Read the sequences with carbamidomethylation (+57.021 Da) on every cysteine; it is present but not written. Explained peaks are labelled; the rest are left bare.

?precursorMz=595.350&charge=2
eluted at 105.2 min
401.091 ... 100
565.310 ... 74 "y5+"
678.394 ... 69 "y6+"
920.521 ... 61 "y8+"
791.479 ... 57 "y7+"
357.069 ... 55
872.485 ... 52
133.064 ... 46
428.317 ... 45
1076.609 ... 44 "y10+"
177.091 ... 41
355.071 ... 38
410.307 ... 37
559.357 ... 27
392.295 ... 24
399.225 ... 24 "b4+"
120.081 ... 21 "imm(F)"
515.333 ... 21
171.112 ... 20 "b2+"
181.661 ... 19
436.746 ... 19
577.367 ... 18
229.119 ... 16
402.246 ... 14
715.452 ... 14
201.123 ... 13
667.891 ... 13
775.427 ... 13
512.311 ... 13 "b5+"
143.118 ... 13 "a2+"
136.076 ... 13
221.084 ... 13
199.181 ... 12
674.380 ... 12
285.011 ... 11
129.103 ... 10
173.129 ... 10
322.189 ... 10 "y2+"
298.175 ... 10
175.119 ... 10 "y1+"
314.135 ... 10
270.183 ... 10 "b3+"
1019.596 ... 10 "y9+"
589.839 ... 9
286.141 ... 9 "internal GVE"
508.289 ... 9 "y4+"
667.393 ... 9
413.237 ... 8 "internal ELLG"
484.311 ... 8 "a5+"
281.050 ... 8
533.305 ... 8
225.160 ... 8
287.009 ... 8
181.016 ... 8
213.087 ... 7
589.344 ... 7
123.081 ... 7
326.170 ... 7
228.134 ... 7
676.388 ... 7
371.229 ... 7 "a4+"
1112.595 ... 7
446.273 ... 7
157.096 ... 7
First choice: IGVELLGSVFR
P(correct): 99%
Modified residues: none; Formula: C55H92N14O15; Monoisotopic mass: 1188.6867 Da; Bonds covered: 9 of 10; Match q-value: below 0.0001; Protein match: Uncharacterized protein Rv2067c (Rv2067c, P9WLL9); Residues: 166-176; Protein's organism: Mycobacterium tuberculosis; Order taken from the database: S8-V9
Probably mixed in: IQFTPDLVPTDIIGTR (3+, m/z 596.00): 446.273 -> y4+, 559.357 -> y5+, 674.380 -> y6+, 872.485 -> y8+, 1112.595 -> b10+

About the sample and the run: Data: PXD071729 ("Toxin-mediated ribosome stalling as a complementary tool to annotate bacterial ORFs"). Origin (species): Mycobacterium tuberculosis H37Rv. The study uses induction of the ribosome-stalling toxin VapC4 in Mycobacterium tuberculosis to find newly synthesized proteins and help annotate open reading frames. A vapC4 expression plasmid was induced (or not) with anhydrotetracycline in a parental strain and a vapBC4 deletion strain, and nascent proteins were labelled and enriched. For digestion, trypsin was used. Measured on Orbitrap Eclipse.